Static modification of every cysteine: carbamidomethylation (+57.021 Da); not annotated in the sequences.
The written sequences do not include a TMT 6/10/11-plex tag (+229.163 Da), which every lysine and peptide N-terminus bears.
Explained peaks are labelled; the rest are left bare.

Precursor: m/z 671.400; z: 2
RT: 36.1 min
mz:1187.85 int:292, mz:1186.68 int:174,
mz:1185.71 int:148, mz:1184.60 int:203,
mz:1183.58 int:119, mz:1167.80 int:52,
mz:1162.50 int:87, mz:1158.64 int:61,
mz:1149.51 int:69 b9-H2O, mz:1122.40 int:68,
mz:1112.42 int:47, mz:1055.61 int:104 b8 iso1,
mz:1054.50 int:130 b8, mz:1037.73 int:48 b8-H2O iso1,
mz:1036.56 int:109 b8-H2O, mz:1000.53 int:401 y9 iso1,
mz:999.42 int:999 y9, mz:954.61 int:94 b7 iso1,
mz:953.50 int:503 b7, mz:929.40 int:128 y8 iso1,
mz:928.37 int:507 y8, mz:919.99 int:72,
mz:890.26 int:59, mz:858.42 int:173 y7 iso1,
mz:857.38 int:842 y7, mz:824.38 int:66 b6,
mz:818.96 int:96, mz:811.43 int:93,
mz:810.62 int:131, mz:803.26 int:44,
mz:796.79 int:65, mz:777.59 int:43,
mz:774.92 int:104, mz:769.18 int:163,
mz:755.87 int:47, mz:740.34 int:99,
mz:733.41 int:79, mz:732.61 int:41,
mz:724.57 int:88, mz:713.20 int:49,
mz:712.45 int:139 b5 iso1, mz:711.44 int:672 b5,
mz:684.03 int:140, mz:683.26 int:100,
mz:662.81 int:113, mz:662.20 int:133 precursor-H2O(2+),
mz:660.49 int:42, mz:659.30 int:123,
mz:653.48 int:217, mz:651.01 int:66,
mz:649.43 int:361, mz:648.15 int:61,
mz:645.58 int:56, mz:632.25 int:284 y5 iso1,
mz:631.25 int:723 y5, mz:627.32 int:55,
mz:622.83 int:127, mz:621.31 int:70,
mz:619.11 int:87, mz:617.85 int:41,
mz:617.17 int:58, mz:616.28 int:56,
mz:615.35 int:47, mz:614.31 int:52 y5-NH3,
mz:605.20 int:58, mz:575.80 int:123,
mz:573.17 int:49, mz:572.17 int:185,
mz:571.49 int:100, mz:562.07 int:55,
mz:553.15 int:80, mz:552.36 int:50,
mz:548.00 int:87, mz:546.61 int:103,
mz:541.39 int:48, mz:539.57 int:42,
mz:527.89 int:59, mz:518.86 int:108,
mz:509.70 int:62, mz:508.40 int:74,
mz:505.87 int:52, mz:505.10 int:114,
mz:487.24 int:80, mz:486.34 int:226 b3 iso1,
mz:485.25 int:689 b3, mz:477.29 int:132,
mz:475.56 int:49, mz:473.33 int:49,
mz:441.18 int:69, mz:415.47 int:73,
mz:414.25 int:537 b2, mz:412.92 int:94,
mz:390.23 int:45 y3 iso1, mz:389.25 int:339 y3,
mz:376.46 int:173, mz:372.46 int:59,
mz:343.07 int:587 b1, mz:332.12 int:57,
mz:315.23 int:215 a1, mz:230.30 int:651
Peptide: IAAPELETLR
Posterior probability: 0.99
PTMs: only the fixed ones
Chemical formula: C57[13C]4H105N14[15N]O18
Monoisotopic mass: 1340.7867 Da
Matched intensity: 55%
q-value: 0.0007
From protein: Protein PALS2 (PALS2, Q9NZW5)
Protein positions: 456-465
Taxon: Homo sapiens
Observed mass: 1340.785 Da
Residues the ladder does not order: P4-E5, L9-R10

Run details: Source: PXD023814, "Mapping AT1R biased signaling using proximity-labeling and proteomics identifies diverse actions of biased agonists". The sample is from Homo sapiens. Sample conditions: material: cells (streptavidin-enriched proximity-labeled proteins); genotype: doxycycline-inducible AT1R-APEX overexpression; extract: biotin-streptavidin enrichment; method: TMT multiplexed labeling, Orbitrap. Protease for the digest: trypsin. Fragmentation was carried out by CID. MS2 resolution: low (0.5 m/z tolerance).